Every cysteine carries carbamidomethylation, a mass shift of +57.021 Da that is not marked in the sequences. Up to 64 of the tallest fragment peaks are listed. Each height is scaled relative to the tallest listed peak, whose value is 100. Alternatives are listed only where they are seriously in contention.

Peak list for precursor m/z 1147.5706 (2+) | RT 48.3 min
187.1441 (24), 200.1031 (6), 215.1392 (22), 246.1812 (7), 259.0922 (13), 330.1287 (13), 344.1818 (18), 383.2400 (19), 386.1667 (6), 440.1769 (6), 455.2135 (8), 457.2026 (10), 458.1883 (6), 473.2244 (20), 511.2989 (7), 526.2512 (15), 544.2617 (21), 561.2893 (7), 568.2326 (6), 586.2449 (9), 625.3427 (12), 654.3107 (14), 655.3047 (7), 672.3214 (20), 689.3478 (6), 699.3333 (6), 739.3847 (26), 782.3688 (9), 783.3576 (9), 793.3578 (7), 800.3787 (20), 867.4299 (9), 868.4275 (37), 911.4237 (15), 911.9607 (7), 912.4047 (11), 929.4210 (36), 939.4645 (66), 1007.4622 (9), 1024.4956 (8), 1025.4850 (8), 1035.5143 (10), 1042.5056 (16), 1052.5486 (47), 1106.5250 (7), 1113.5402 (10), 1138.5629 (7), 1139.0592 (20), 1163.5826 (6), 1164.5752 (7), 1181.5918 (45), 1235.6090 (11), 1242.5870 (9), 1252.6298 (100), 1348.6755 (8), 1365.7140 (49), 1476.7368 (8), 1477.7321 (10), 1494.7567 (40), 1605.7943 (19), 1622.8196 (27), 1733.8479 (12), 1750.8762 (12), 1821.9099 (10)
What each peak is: 246.1812 = y2 +VK, 383.2400 = y3 +H, 511.2989 = y4 +Q, 625.3427 = y5 +N, 739.3847 = y6 +N, 868.4275 = y7 +E, 939.4645 = y8 +A, 1052.5486 = y9 +L, 1181.5918 = y10 +E, 1252.6298 = y11 +A, 1365.7140 = y12 +I, 1494.7567 = y13 +E, 1622.8196 = y14 +Q, 1750.8762 = y15 +Q, 1821.9099 = y16 +A, 215.1392 = b2 +TL, 344.1818 = b3 +E, 473.2244 = b4 +E, 544.2617 = b5 +A, 672.3214 = b6 +Q, 800.3787 = b7 +Q, 929.4210 = b8 +E, 1042.5056 = b9 +I, 1113.5402 = b10 +A, 1242.5870 = b11 +E, 1035.5143 = y9-NH3, 1163.5826 = y10-H2O, 1164.5752 = y10-NH3, 1235.6090 = y11-NH3, 1348.6755 = y12-NH3, 1476.7368 = y13-H2O, 1477.7321 = y13-NH3, 1605.7943 = y14-NH3, 1733.8479 = y15-NH3, 867.4299 = y15-NH3++, 455.2135 = b4-H2O, 526.2512 = b5-H2O, 654.3107 = b6-H2O, 782.3688 = b7-H2O, 783.3576 = b7-NH3, 1024.4956 = b9-H2O, 1025.4850 = b9-NH3, 187.1441 = a2, 1138.5629 = p-H2O++, 1139.0592 = p-NH3++, 200.1031 = int AQ, 259.0922 = int EE, 330.1287 = int EEA, 386.1667 = int QQE, 457.2026 = int EAQQ, 458.1883 = int EEAQ, 655.3047 = b6-H2O 13C
Candidate peptides:
- TLEEAQQEIAELAENNQHVK: 99%
Molecular formula: C96H156N28O37 | Calculated monoisotopic mass: 2293.1186 Da | Intensity explained: 91% | Cleavages seen: 17 of 19 | Source protein: Acyl-[acyl-carrier-protein]--UDP-N-acetylglucosamine O-acyltransferase (lpxA, Q7N8N5) | Observed mass: 2293.127 Da

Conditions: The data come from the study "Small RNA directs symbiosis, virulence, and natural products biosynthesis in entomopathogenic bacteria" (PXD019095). Sample organism: Photorhabdus laumondii. The proteins underwent trypsin digestion. Instrument: Q Exactive.